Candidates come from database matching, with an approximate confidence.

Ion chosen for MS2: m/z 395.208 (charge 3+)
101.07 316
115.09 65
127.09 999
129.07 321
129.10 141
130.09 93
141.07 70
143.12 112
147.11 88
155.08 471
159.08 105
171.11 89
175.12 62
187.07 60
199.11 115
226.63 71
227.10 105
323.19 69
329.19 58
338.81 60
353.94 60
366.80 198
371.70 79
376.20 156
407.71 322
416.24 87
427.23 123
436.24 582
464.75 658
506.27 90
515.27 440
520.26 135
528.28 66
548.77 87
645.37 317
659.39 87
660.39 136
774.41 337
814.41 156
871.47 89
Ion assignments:
147.11  y1
645.37  y6
323.19  y6 2+
774.41  y7
871.47  y8
436.24  y8 2+
464.75  y9 2+
515.27  y10 2+
376.20  y11 3+
155.08  b2
129.10  y1-H2O
130.09  y1-NH3
427.23  y8-H2O 2+
506.27  y10-H2O 2+
127.09  a2
141.07  internal-TG-H2O
143.12  internal-GI-CO
159.08  internal-TG
171.11  internal-GI
187.07  internal-Q[+0.9840]G
199.11  internal-PT
227.10  internal-PQ[+0.9840]
Likeliest peptide: GPTGPQ[+0.9840]GIRGDK 0.99
Molecular formula: C49H82N16O18
Theoretical neutral mass: 1182.5993 Da
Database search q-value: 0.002
Measured neutral mass: 1182.602 Da
Residues the ladder does not order: G7-D11

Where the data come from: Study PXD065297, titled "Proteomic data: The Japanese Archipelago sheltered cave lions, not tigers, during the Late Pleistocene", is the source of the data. Proteins were subjected to digestion with trypsin. Precursors were fragmented using HCD; instrument: Orbitrap Exploris 480.